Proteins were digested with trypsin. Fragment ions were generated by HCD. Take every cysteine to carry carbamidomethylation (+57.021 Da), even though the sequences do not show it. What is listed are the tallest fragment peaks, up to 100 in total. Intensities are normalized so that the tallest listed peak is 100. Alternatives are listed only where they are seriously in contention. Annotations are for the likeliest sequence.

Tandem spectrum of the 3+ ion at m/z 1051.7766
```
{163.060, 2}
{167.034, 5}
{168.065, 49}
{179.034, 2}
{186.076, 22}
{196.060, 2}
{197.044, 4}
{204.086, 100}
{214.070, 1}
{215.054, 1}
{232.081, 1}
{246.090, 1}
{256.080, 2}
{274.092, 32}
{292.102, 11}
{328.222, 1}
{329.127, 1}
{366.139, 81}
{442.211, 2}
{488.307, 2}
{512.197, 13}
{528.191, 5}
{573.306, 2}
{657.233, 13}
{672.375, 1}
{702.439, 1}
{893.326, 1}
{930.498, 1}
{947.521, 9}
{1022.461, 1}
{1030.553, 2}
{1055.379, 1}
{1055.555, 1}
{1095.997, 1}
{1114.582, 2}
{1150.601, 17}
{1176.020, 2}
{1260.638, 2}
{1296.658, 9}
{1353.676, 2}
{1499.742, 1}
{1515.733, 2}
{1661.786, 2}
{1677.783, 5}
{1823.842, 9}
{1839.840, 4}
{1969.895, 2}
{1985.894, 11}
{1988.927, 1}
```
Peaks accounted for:
HexNAc-2H2O oxonium	168.065
HexNAc-H2O oxonium	186.076
HexNAc oxonium	204.086
b2	246.090
NeuAc-H2O oxonium	274.092
NeuAc oxonium	292.102
int TLL	328.222
b3-H2O	329.127
HexHexNAc oxonium	366.139
b4-H2O	442.211
y4	488.307
HexHexNAcFuc oxonium	512.197
Hex2HexNAc oxonium	528.191
b5	573.306
HexHexNAcNeuAc oxonium	657.233
b6	672.375
y6	702.439
Y0	947.521
Y1	1150.601
Y1+Fuc	1296.658
Y2	1353.676
Y2+Fuc	1499.742
Y3	1515.733
Y4	1677.783
Y5	1839.840
Plausible peptides:
1) NMTLLVEK carrying about 2206 Da of N-glycan of unsettled composition | 90%
Neutral mass: 3152.308 Da